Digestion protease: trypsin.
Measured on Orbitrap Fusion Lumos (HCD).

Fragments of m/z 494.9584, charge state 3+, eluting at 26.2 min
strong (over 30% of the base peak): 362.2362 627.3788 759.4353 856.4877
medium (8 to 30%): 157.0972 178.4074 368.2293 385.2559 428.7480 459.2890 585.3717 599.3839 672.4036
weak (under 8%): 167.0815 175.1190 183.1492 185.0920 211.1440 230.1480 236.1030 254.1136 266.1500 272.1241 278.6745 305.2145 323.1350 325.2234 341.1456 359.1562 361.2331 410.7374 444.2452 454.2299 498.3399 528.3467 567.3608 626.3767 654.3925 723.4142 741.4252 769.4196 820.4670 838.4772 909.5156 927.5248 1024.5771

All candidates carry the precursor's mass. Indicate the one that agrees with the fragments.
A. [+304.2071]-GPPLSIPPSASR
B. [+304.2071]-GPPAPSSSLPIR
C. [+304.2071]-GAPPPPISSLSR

The answer is B. b and y ions matched to peaks: 5 for A, 13 for B and 6 for C.

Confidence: confident, 99%
Fragment annotation:
- 157.0972: int PS-CO
- 167.0815: int PS-H2O
- 175.1190: y1
- 183.1492: int LP-CO
- 185.0920: int PS
- 211.1440: int LP
- 254.1136: int PSS-H2O
- 266.1500: int PPA
- 272.1241: int PSS
- 305.2145: cleaved tag
- 359.1562: int PSSS
- 362.2362: b1
- 368.2293: y3-NH3
- 385.2559: y3
- 428.7480: y8^2
- 459.2890: b2
- 498.3399: y4
- 528.3467: a3
- 567.3608: y5-H2O
- 585.3717: y5
- 599.3839: a4
- 627.3788: b4
- 654.3925: y6-H2O
- 672.4036: y6
- 741.4252: y7-H2O
- 759.4353: y7
- 838.4772: y8-H2O
- 856.4877: y8
- 909.5156: y9-H2O
- 927.5248: y9
- 1024.5771: y10